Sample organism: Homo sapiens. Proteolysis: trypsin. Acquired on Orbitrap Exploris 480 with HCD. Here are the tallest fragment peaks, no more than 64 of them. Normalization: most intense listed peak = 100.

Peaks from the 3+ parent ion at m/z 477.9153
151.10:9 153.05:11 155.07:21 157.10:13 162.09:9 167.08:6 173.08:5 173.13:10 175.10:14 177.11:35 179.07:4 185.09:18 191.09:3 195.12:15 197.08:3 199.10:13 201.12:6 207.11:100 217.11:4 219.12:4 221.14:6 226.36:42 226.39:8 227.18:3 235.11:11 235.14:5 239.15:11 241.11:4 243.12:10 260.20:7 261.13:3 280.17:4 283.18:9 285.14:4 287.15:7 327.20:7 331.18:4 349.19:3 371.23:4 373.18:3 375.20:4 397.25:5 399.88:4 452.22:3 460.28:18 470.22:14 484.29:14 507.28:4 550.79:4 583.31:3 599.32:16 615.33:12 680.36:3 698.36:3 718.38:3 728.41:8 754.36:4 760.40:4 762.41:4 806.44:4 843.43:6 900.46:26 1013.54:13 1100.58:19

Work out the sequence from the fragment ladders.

With m/z 477.9153 and charge 3+, the precursor has a neutral mass of 1430.724 Da.

y-ion ladder, read starting at the C-terminus, from H2O plus a proton (19.018):
y2 260.20: +241.18 = a gap that could be K + L/I
y3 397.25: +137.05 = H
y4 484.29: +87.04 = S
y5 615.33: +131.04 = M
y6 728.41: +113.08 = L/I
y7 843.43: +115.02 = D
y8 900.46: +57.03 = G
y9 1013.54: +113.08 = L/I
y10 1100.58: +87.04 = S
Mass difference, last y ion to MH+: 331.15 = a gap, not read here

Sequence with mass gaps: <gap 331.15>SLGDLMSH<gap 241.18>. L is written for L/I.

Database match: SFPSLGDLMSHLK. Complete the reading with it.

SFP accounts for the 331.15 gap (calc. 331.153).
LK accounts for the 241.18 gap (calc. 241.179).
Peptide mass: 1430.723 Da (calculated).

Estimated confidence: almost certain
Fragment ions:
* 207.11 = a2
* 235.11 = b2
* 260.20 = y2
* 397.25 = y3
* 399.88 = y11+++
* 470.22 = int PSLGD
* 484.29 = y4
* 507.28 = y9++
* 550.79 = y10++
* 583.31 = int PSLGDL
* 599.32 = y11++
* 615.33 = y5
* 728.41 = y6
* 843.43 = y7
* 900.46 = y8
* 1013.54 = y9
* 1100.58 = y10